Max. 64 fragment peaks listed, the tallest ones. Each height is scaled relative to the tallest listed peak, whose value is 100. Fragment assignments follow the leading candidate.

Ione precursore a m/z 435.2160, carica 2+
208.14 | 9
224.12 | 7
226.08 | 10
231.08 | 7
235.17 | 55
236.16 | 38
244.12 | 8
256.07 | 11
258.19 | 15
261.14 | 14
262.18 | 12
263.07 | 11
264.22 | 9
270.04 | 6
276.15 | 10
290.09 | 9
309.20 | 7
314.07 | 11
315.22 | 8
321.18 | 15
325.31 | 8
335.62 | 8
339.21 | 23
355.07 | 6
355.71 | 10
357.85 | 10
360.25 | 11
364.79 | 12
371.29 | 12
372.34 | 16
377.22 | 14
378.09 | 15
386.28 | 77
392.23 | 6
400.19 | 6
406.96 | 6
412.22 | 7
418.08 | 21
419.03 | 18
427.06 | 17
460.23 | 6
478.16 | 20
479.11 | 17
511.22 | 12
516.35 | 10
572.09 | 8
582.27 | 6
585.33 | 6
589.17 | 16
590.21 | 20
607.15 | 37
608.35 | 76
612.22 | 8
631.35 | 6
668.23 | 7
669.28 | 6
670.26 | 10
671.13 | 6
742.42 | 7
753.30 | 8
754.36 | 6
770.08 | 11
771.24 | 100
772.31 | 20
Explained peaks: 276.15 (y2) | 377.22 (y3) | 478.16 (y4) | 607.15 (y5) | 392.23 (b3) | 460.23 (y4-H2O) | 589.17 (y5-H2O) | 590.21 (y5-NH3) | 753.30 (y6-NH3) | 235.17 (a2)
Assignment: VYETTEK
Probability: 98%
Modifications: none | Precursor mass error: -0.4 ppm | Share of listed intensity explained: 19% | Bonds covered: 4 of 6 | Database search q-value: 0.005 | Protein match: GTPase Der (der, P50743) | Protein's organism: Bacillus subtilis | Neutral mass: 868.417 Da

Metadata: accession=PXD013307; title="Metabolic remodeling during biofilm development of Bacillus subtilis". The sample was sourced from Bacillus subtilis subsp. subtilis NCIB 3610 = ATCC 6051 = DSM 10. The sample: strain: NCIB 3610; material: pellicle biofilm cells; time: 32 h. The digestion used trypsin. The peptide ions were fragmented by HCD. Fragment tolerance: 0.5 m/z.